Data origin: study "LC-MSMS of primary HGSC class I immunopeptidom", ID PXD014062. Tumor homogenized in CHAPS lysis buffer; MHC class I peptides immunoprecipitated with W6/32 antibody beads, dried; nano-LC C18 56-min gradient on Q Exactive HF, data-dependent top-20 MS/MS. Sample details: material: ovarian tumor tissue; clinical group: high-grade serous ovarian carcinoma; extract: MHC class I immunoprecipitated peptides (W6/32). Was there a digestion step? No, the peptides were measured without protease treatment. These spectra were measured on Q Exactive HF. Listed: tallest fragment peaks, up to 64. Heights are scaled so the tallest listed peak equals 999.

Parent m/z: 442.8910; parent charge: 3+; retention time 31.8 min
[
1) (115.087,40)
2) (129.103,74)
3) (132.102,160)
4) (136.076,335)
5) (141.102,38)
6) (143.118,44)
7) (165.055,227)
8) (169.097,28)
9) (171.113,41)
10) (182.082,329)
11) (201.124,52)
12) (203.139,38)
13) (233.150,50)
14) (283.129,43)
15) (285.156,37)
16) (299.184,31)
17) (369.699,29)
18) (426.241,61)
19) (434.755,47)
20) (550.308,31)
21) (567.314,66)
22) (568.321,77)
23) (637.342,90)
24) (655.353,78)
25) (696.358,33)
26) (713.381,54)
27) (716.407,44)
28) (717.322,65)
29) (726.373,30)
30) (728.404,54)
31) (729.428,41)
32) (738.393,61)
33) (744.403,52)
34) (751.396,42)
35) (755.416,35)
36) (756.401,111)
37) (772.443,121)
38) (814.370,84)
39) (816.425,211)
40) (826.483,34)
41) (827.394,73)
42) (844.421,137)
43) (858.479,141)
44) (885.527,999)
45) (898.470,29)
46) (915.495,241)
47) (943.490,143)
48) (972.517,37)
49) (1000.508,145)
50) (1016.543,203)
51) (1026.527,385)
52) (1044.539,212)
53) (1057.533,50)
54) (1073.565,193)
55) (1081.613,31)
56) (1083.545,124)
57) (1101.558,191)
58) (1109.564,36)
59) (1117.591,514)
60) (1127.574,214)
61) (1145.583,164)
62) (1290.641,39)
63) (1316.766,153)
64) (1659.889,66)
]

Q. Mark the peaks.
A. 182.082: y1 +Y; 283.129: y2 +T; 713.381: b6; 844.421: b7 +M; 943.490: b8 +V; 1044.539: b9 +T; 1145.583: b10 +T; 696.358: b6-17; 827.394: b7-17; 1026.527: b9-18; 1127.574: b10-18; 816.425: a7; 915.495: a8; 1016.543: a9; 1117.591: a10; 136.076: immonium Y

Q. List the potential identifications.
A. TQRRGNMVTTY (confidence 99%)